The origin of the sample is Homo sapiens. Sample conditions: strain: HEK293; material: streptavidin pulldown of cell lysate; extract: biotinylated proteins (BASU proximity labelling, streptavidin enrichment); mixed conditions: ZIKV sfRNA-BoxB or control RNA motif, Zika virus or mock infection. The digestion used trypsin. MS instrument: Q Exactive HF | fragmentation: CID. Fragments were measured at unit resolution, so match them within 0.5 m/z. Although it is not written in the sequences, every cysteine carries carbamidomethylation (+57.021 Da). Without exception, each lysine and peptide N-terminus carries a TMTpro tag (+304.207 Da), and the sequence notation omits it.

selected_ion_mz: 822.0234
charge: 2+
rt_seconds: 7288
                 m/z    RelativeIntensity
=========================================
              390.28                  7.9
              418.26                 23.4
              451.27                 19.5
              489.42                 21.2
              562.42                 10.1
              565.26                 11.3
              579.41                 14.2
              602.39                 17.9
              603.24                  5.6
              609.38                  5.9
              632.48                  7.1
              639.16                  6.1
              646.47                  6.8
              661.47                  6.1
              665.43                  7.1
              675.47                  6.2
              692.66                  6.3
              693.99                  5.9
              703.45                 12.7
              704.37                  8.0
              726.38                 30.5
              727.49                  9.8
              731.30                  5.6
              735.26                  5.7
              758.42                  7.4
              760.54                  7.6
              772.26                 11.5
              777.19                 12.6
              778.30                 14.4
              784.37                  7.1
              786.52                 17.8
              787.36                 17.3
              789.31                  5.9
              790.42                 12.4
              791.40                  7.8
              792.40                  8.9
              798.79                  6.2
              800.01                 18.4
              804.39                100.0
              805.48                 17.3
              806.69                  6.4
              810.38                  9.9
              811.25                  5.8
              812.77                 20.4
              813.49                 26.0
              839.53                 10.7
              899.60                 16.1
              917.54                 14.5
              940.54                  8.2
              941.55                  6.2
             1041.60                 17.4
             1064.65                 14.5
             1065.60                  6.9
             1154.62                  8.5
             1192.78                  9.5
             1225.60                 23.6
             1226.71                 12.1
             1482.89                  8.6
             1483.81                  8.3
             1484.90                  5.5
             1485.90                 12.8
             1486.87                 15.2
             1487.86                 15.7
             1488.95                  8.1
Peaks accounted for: 451.27 -> y1 +K, 579.41 -> y2 +Q, 726.38 -> y3 +F, 839.53 -> y4 +I, 940.54 -> y5 +T, 1041.60 -> y6 +T, 1154.62 -> y7 +L, 1225.60 -> y8 +A, 418.26 -> b1 +I, 489.42 -> b2 +A, 602.39 -> b3 +L, 703.45 -> b4 +T, 804.39 -> b5 +T, 917.54 -> b6 +I, 1064.65 -> b7 +F, 1192.78 -> b8 +Q, 562.42 -> y2-NH3, 786.52 -> b5-H2O, 899.60 -> b6-H2O, 390.28 -> a1, 675.47 -> a4, 603.24 -> b3 13C, 727.49 -> y3 13C, 805.48 -> b5 13C, 941.55 -> y5 13C, 1065.60 -> b7 13C, 1226.71 -> y8 13C
Best hit: IALTTIFQK - secure, 99%
Mods: only the fixed ones | Monoisotopic mass: 1642.0315 Da | Precursor mass error: +0.5 ppm | Intensity explained: 56% | Source protein: Vacuolar protein sorting-associated protein 53 homolog (VPS53, Q5VIR6) | Taxon: Homo sapiens | Neutral mass: 1642.032 Da | Termini: one end was not made by the enzyme | Order taken from the database: none